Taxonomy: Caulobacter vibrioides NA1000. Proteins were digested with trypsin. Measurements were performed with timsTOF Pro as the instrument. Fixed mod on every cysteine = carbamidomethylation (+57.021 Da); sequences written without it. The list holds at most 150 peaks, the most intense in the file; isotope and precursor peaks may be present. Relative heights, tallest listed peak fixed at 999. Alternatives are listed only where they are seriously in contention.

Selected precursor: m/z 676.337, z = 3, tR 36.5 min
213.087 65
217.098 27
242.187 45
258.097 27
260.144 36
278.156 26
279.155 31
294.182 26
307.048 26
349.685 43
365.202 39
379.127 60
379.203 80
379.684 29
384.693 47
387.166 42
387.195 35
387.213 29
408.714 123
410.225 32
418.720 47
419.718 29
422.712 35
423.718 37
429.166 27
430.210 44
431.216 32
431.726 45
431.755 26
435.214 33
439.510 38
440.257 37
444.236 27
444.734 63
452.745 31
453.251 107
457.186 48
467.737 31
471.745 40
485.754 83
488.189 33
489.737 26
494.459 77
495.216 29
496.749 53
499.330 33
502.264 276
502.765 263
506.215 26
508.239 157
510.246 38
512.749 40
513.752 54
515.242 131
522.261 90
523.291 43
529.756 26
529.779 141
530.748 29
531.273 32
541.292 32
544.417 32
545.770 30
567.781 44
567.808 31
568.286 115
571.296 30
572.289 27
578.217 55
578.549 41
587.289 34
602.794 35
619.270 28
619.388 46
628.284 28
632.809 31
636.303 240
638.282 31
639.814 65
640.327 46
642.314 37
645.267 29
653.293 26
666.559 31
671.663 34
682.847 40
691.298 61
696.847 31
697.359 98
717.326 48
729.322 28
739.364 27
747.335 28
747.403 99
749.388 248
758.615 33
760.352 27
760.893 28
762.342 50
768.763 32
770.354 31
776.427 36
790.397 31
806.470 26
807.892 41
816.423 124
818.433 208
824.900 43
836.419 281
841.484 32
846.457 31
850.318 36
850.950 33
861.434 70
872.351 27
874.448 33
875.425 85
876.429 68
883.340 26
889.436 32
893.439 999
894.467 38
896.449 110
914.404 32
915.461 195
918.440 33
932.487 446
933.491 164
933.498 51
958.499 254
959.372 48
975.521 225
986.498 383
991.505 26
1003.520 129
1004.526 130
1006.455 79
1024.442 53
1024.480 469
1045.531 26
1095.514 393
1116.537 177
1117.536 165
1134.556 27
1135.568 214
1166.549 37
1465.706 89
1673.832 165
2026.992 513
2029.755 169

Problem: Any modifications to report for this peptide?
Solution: None.

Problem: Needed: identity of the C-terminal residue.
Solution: K = lysine.

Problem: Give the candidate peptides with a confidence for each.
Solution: KLKDDFNAAMGSLQETMK [99%]

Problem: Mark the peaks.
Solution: 242.187 -> b2, 260.144 -> y2-H2O, 278.156 -> y2, 365.202 -> b6-H2O++, 379.203 -> y3, 418.720 -> y7++, 422.712 -> b7-NH3++, 502.264 -> b9++, 502.765 -> b9++ M+1, 508.239 -> y4, 512.749 -> y9++, 567.781 -> b10++, 587.289 -> b11-H2O++, 619.270 -> y5-NH3, 636.303 -> y5, 639.814 -> b12++, 747.403 -> b6, 749.388 -> y6, 824.900 -> b15++, 836.419 -> y7, 861.434 -> b7, 875.425 -> b16++, 893.439 -> y8, 915.461 -> b8-NH3, 932.487 -> b8, 933.491 -> b8 M+1, 933.498 -> b8 M+1, 975.521 -> a9, 986.498 -> b9-NH3, 1003.520 -> b9, 1004.526 -> b9 M+1, 1006.455 -> y9-H2O, 1024.480 -> y9, 1095.514 -> y10, 1116.537 -> b10-H2O, 1117.536 -> b10-H2O M+1, 1134.556 -> b10, 1166.549 -> y11, 2026.992 -> p